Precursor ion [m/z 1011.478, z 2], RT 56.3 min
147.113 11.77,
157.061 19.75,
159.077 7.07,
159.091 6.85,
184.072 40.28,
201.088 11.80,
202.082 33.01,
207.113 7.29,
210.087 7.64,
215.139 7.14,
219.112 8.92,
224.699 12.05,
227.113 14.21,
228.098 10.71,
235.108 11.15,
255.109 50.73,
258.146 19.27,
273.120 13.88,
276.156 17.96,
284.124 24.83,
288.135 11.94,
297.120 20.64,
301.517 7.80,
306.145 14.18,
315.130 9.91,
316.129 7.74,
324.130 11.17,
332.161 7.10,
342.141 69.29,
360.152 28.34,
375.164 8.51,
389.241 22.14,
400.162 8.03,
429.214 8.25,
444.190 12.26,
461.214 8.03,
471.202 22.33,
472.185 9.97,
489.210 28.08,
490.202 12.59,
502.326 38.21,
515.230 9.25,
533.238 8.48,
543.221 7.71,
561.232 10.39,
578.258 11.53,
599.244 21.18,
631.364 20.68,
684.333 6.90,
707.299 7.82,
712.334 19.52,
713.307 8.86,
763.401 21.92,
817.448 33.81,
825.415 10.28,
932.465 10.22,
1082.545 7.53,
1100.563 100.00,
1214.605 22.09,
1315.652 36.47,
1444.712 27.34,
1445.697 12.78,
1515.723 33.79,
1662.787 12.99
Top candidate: (cam)-GSASFAETNPADWELLEK
Confidence in the match: likely
Neutral mass: 2020.941 Da
Fragment assignments: y1+ (147.113), y2+ (276.156), y3+ (389.241), y4+ (502.326), y5+ (631.364), y6+ (817.448), y7+ (932.465), y9+ (1100.563), y10+ (1214.605), y11+ (1315.652), y12+ (1444.712), y13+ (1515.723), y14+ (1662.787), b2+ (202.082), b3+ (273.120), b4+ (360.152), b6+ (578.258), b7+ (707.299), y2-H2O+ (258.146), y9-H2O+ (1082.545), b2-H2O+ (184.072), b3-H2O+ (255.109), b4-H2O+ (342.141), b5-H2O+ (489.210), int SA (159.077), int AE (201.088), int SF-CO (207.113), int FA (219.112), int SF (235.108), int PAD (284.124), int WE-CO (288.135), int ASF (306.145), int WE (316.129), int WEL (429.214), int PADWE (599.244), int PADWEL (712.334), immonium W (159.091)

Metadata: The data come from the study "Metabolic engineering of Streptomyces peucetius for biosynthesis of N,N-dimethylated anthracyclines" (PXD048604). The sample was prepared from Streptomyces peucetius subsp. caesius. Digestion was done with trypsin. Precursors were fragmented using HCD; instrument: Q Exactive HF.